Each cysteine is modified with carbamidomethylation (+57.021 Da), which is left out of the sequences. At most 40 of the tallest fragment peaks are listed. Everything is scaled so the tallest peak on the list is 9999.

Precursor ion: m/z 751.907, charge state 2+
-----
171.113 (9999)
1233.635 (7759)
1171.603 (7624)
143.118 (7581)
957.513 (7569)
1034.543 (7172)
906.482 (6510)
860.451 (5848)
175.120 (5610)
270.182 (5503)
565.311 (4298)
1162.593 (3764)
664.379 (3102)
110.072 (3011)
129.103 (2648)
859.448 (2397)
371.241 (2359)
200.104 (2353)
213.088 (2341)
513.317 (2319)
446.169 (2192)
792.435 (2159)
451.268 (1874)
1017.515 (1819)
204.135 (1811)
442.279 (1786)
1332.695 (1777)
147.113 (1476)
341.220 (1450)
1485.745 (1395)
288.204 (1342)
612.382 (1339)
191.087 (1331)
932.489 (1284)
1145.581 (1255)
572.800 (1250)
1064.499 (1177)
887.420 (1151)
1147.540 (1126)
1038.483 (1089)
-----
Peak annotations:
y1 +R 175.120
y2 +I 288.204
y3 +Y 451.268
y4 +N 565.311
y5 +V 664.379
y6 +Q 792.435
y7 +N 906.482
y8 +Q 1034.543
y9 +Q 1162.593
y10 +A 1233.635
y11 +V 1332.695
b2 +AV 171.113
b3 +V 270.182
b4 +A 341.220
y8-NH3 1017.515
y9-NH3 1145.581
a2 143.118
internal AQ 200.104
Hits:
#1 AVVAQQNQVNYIR (very high, 99%)
Chemical formula: C65H107N21O20
Theoretical neutral mass: 1501.8001 Da
Intensity explained: 58%
Bond coverage: 11 of 12
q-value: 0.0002
Protein match: UPF0182 protein SRIMR7_13485 (SRIMR7_13485, A0ABY3YYN7)
Species: Streptomyces rimosus

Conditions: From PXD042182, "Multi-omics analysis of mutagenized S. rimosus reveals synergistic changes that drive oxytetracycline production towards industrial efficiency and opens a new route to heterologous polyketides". The sample is from Streptomyces rimosus subsp. rimosus. Conditions of this sample: material: cells. The protease here was trypsin. Instrument used: Q Exactive HF. Fragment peaks have been charge-reduced to 1+ wherever their charge could be determined.